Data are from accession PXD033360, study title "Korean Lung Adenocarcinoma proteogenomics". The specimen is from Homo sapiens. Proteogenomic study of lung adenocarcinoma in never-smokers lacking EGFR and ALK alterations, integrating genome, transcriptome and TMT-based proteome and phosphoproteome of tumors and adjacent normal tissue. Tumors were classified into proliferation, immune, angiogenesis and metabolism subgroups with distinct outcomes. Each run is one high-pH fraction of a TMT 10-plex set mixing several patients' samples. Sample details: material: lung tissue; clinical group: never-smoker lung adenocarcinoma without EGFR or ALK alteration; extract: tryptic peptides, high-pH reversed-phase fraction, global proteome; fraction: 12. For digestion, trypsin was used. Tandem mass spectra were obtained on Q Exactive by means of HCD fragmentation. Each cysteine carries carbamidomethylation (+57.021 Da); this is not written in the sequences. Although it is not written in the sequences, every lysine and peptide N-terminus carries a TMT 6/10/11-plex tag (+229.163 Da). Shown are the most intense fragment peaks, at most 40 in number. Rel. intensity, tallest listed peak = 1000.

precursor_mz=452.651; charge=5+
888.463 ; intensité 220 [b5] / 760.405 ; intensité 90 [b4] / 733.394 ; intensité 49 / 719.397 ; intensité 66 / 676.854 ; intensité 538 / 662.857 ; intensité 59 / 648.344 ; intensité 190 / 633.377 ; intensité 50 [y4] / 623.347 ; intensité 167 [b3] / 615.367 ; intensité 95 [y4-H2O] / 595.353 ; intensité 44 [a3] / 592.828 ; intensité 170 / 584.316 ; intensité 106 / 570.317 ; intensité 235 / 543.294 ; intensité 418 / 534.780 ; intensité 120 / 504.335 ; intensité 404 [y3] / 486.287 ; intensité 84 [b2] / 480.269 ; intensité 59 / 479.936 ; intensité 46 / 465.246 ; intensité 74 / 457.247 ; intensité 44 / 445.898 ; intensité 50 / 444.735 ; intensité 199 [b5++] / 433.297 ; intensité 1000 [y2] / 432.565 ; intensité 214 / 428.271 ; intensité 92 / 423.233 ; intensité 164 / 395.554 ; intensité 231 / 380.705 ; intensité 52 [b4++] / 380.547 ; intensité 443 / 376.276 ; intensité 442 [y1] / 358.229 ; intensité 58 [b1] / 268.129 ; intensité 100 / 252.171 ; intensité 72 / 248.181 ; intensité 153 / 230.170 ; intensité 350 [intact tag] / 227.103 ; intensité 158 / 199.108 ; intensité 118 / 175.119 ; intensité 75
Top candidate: QQHHQPM[+15.9949]VQGIPEAGK
Conf.: leaning, 70%
Other possibilities: QQHHQPMVQGIP[+15.9949]EAGK, doubtful, 10%; QQHHQP[+15.9949]MVQGIPEAGK, doubtful, 10%
The site of the modification is ambiguous.
Protein: Protein unc-13 homolog D (UNC13D, Q70J99); Neutral mass: 2258.219 Da